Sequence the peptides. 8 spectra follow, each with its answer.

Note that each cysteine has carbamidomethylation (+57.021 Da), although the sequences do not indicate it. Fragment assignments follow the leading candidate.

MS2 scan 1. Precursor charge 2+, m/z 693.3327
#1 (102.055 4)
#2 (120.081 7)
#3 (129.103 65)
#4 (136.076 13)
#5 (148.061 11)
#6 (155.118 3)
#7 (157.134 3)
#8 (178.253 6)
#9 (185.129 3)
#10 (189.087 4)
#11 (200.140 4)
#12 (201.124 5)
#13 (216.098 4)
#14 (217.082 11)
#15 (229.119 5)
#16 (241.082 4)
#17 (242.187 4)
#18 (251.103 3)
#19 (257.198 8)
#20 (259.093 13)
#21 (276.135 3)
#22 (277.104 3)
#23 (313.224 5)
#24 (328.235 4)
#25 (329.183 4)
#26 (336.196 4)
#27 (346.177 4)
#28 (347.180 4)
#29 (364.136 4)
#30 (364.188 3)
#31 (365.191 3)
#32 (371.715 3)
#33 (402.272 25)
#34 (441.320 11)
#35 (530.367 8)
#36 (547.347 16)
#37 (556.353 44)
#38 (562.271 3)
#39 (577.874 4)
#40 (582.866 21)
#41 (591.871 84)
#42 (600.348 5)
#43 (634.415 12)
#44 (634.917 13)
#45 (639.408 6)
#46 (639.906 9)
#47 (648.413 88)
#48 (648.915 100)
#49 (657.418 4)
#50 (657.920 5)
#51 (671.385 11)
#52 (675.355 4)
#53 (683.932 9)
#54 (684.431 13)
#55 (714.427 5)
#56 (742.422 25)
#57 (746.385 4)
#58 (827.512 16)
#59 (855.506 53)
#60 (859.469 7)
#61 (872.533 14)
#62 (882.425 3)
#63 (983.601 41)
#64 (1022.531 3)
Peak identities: 148.06 (y1 +E), 277.10 (y2 +E), 364.14 (y3 +S), 882.43 (y7), 229.12 (b2 +LD), 746.39 (b6), 859.47 (b7 +I), 1022.53 (b8 +Y), 259.09 (y2-H2O), 201.12 (a2), 102.06 (imm(E)), 120.08 (imm(F)), 136.08 (imm(Y))
Putative peptide: LDFQKNIYSEE 90%
Modifications: none
Chemical formula: C62H92N14O22
Calculated monoisotopic mass: 1384.6511 Da
From protein: Prelamin-A/C (LMNA, P02545)

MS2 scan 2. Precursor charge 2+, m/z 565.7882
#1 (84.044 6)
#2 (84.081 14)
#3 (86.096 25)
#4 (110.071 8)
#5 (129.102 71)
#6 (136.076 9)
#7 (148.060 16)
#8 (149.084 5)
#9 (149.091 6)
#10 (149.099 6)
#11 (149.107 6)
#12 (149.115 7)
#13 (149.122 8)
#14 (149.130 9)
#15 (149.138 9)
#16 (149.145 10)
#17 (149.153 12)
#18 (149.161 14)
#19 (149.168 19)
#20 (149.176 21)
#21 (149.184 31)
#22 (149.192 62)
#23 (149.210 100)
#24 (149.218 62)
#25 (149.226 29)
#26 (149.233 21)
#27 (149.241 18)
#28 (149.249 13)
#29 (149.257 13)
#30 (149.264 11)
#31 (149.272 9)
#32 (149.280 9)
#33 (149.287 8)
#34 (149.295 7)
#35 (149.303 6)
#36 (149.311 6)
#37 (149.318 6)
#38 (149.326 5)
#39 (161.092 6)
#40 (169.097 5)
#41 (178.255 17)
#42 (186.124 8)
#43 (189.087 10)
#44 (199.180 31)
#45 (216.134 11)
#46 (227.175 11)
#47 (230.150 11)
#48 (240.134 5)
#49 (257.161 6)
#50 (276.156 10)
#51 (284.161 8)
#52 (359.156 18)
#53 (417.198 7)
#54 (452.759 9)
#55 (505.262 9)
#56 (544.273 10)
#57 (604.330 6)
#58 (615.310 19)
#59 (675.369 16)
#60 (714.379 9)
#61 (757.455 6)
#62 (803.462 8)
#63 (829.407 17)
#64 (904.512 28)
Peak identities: 148.06 (y1 +E), 359.16 (y3 +PN), 544.27 (y5 +GK), 615.31 (y6 +A), 714.38 (y7 +V), 829.41 (y8 +D), 189.09 (b2 +TS), 417.20 (b4 +ID), 284.16 (b3-H2O), 161.09 (a2), 84.04 (imm(E-H2O)), 84.08 (imm(K-NH3)), 86.10 (imm(L/I))
Putative peptide: TSIDVAGKPNE 90%
Modifications: none
Chemical formula: C47H79N13O19
Calculated monoisotopic mass: 1129.5615 Da
From protein: Monocarboxylate transporter 1 (SLC16A1, P53985)

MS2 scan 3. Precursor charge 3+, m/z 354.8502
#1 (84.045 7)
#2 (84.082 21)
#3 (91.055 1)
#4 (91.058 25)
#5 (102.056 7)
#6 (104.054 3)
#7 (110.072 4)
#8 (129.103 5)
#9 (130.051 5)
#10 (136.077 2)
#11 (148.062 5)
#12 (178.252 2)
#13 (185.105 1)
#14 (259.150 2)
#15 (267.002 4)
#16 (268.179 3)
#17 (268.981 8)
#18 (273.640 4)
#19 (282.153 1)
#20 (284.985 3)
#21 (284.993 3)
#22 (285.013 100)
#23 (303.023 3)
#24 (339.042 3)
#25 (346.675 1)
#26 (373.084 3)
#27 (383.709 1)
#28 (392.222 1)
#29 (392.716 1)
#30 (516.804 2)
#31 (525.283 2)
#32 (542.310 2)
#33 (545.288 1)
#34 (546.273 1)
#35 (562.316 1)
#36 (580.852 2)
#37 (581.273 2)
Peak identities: 148.06 (y1 +E), 542.31 (b4), 130.05 (y1-H2O), 268.18 (b2-NH3), 525.28 (b4-NH3), 392.22 (b6-H2O(2+)), 392.72 (b6-NH3(2+)), 84.05 (imm(E-H2O)), 84.08 (imm(K-NH3)), 102.06 (imm(E)), 104.05 (imm(M))
Putative peptide: KRQEKMNE 90%
Modifications: none
Chemical formula: C42H75N15O15S
Calculated monoisotopic mass: 1061.5288 Da
From protein: U3 small nucleolar ribonucleoprotein protein MPP10 (MPHOSPH10, O00566)

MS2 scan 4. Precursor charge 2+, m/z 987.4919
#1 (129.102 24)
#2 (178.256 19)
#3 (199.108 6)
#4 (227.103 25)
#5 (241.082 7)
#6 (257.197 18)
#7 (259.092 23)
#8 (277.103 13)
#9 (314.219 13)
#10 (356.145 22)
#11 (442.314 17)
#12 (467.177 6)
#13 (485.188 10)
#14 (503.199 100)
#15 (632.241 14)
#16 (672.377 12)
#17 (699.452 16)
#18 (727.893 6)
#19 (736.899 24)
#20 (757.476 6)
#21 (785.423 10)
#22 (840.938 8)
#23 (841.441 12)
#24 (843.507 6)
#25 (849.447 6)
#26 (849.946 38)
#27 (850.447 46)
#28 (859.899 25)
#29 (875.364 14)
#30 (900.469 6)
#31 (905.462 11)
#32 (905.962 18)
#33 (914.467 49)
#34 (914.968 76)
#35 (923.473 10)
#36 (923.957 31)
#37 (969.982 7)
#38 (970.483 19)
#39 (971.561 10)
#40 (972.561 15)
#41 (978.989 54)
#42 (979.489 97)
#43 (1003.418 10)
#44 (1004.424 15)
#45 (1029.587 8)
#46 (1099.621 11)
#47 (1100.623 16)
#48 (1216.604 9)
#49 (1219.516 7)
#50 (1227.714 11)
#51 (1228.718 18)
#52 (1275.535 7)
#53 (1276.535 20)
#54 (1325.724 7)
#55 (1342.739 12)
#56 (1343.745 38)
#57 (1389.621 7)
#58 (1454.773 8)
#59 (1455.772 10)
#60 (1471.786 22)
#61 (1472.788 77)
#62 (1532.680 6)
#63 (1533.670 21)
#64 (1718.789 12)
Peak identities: 277.10 (y2 +EE), 503.20 (y4 +PE), 632.24 (y5 +E), 875.36 (y7 +KD), 1003.42 (y9 +GA), 1275.54 (y12 +GSQ), 1532.68 (y15 +GSL), 257.20 (b2 +KK), 314.22 (b3 +G), 442.31 (b4 +K), 699.45 (b7 +GSL), 843.51 (b9 +GS), 971.56 (b10 +Q), 1099.62 (b12 +GA), 1227.71 (b13 +K), 1342.74 (b14 +D), 1471.79 (b15 +E), 849.45 (b17(2+) +PE), 259.09 (y2-H2O), 485.19 (y4-H2O), 1325.72 (b14-NH3), 1454.77 (b15-NH3), 840.94 (b17-NH3(2+)), 978.99 (precursor-NH3(2+)), 356.15 (internal-EPE), 841.44 (b17-NH3(2+) 13C), 979.49 (precursor-NH3(2+) 13C), 1455.77 (b15-NH3 13C)
Putative peptide: KKGKGSLGSQGAKDEPEEE 99%
Modifications: none
Chemical formula: C81H136N24O33
Calculated monoisotopic mass: 1972.9702 Da
From protein: Treacle protein (TCOF1, Q13428)

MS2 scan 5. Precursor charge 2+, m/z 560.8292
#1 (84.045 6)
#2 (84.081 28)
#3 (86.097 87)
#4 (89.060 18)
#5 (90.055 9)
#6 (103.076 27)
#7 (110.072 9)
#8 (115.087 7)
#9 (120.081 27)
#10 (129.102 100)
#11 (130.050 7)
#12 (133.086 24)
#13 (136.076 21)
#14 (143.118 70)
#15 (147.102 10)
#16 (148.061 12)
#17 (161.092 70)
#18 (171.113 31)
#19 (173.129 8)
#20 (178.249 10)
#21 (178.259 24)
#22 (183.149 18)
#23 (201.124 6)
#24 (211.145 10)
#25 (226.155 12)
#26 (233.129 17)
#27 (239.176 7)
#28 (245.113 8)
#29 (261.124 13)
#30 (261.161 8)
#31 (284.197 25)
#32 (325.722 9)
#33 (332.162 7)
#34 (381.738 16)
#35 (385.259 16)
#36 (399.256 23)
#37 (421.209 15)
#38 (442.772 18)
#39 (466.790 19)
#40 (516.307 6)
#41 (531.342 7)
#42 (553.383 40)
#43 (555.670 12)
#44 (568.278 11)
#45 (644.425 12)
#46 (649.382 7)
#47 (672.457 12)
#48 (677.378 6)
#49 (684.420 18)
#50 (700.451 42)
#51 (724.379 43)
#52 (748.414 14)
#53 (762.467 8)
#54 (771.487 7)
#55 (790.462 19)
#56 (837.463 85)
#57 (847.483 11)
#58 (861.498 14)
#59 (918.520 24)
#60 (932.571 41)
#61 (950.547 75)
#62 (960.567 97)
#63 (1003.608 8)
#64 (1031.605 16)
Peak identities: 90.06 (y1 +A), 161.09 (y2 +A), 421.21 (y4 +PY), 568.28 (y5 +F), 724.38 (y6 +R), 837.46 (y7 +L), 950.55 (y8 +L), 171.11 (b2 +GL), 284.20 (b3 +L), 553.38 (b5 +LR), 700.45 (b6 +F), 399.26 (b7(2+) +P), 960.57 (b8 +Y), 1031.61 (b9 +A), 516.31 (b9(2+)), 143.12 (a2), 672.46 (a6), 932.57 (a8), 1003.61 (a9), 233.13 (internal-PY-CO), 261.12 (internal-PY), 332.16 (internal-PYA), 86.10 (imm(L/I)), 120.08 (imm(F)), 136.08 (imm(Y))
Putative peptide: GLLLRFPYAA 99%
Modifications: none
Chemical formula: C55H85N13O12
Calculated monoisotopic mass: 1119.6441 Da
From protein: Amino acid transporter heavy chain SLC3A2 (SLC3A2, P08195)

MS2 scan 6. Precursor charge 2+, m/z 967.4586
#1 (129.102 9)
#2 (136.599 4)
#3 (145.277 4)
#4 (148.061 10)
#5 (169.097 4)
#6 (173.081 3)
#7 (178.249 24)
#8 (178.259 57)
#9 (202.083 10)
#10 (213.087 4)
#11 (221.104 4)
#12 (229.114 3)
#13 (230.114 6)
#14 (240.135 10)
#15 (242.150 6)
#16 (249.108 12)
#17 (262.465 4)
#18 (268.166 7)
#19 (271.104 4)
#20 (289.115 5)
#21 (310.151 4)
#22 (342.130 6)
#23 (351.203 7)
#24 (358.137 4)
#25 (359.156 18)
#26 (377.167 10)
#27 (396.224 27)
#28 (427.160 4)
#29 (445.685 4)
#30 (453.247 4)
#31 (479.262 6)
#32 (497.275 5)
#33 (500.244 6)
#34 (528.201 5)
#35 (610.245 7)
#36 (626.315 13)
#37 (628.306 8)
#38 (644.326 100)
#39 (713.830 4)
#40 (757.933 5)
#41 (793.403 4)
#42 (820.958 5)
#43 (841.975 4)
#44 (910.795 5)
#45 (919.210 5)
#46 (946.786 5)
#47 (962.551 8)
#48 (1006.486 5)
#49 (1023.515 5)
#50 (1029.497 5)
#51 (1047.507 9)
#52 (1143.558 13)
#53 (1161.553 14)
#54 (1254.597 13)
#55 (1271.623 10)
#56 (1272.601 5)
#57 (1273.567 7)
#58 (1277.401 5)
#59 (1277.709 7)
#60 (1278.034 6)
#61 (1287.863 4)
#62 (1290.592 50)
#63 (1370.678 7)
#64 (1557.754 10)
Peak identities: 148.06 (y1 +E), 249.11 (y2 +T), 377.17 (y3 +Q), 644.33 (y6 +PGL), 1143.56 (y10), 1271.62 (y11 +Q), 202.08 (b2 +SN), 289.12 (b3 +S), 1047.51 (b10), 1161.55 (b11 +N), 1290.59 (b12 +E), 1557.75 (b15 +PGL), 359.16 (y3-H2O), 626.32 (y6-H2O), 1254.60 (y11-NH3), 271.10 (b3-H2O), 358.14 (b4-H2O), 1029.50 (b10-H2O), 1273.57 (b12-NH3), 713.83 (b14-H2O(2+)), 230.11 (internal-QT), 242.15 (internal-LQ), 268.17 (internal-PGL), 396.22 (internal-PGLQ), 497.28 (internal-PGLQT), 500.24 (internal-KQNE)
Putative peptide: SNSSSTVQKQNEPGLQTE 99%
Modifications: none
Chemical formula: C77H128N24O34
Calculated monoisotopic mass: 1932.9025 Da
From protein: UPF0688 protein C1orf174 (C1orf174, Q8IYL3)

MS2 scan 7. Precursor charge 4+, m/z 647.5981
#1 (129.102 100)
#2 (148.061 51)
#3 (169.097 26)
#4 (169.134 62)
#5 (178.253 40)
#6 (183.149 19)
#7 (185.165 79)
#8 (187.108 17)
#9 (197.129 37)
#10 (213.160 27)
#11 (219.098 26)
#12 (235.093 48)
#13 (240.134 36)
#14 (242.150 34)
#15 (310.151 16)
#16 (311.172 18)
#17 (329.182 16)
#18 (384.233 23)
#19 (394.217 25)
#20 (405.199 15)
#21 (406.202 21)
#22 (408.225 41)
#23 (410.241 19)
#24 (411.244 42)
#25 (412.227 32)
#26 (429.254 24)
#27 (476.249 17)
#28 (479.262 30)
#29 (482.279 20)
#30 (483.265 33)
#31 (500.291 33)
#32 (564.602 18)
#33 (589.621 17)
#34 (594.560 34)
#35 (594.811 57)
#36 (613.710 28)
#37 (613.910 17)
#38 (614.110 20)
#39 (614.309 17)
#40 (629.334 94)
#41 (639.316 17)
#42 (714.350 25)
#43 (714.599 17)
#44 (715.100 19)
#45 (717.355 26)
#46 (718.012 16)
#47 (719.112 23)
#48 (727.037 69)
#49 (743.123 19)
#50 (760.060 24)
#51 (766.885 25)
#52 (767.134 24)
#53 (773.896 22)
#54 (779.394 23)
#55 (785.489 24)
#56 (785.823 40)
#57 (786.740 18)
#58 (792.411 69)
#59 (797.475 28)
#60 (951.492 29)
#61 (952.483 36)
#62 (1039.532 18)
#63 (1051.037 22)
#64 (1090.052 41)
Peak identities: 148.06 (y1 +E), 405.20 (y3 +EK), 717.36 (y13(2+)), 773.90 (y14(2+) +I), 1039.53 (y19(2+)), 1090.05 (y20(2+) +T), 727.04 (y20(3+)), 760.06 (y21(3+) +V), 792.41 (y22(3+) +P), 594.56 (y22(4+)), 213.16 (b2 +VI), 185.17 (a2), 311.17 (internal-TVQ-H2O), 329.18 (internal-TVQ), 594.81 (y22(4+) 13C)
Putative peptide: VIPVTSTTNKITVQQGRTGNSEKE 90%
Modifications: none
Chemical formula: C108H187N33O40
Calculated monoisotopic mass: 2586.3613 Da
From protein: Isoform 3 of Pre-mRNA 3'-end-processing factor FIP1 (FIP1L1, Q6UN15-3)

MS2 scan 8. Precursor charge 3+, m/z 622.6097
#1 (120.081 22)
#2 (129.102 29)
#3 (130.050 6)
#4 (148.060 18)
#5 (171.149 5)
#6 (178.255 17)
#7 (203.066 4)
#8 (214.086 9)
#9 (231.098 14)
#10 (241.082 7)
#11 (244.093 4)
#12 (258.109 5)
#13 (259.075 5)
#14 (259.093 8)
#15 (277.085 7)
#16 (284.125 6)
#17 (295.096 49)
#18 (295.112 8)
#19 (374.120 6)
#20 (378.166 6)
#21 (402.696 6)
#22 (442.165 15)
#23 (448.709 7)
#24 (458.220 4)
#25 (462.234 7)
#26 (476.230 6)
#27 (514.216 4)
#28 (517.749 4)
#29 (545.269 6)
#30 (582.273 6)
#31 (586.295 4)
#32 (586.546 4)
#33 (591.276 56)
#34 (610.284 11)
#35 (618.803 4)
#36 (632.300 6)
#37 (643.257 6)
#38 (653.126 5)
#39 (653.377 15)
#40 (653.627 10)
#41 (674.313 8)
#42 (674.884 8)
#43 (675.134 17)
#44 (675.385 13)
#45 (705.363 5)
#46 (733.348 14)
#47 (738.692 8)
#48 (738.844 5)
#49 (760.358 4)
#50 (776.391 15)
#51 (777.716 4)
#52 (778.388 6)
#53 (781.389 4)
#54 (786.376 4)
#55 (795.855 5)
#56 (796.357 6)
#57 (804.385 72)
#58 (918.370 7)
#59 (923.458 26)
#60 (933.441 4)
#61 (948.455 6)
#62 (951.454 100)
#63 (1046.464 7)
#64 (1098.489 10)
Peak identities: 148.06 (y1 +E), 284.13 (b3 +PGE), 514.22 (b5 +TE), 643.26 (b6 +E), 448.71 (b8(2+) +PR), 610.28 (b11(2+) +PPE), 674.31 (b12(2+) +Q), 795.86 (b14(2+) +QD), 130.05 (y1-H2O), 258.11 (y2-H2O), 259.09 (y2-NH3), 374.12 (y3-NH3), 796.36 (b14(2+) 13C)
Putative peptide: PGETEEPRPPEQQDQE 90%
Modifications: none
Chemical formula: C76H116N22O33
Calculated monoisotopic mass: 1864.8075 Da
From protein: E3 ubiquitin-protein ligase ZFP91 (ZFP91, Q96JP5)

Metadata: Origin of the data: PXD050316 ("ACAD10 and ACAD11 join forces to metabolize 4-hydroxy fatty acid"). Taxon: Homo sapiens. Sample conditions: material: cell lysate affinity pull-down; extract: anti-HA pull-down. enzyme=Glu-C. The peptide ions were fragmented by HCD; the mass spectrometer was Orbitrap Fusion Lumos.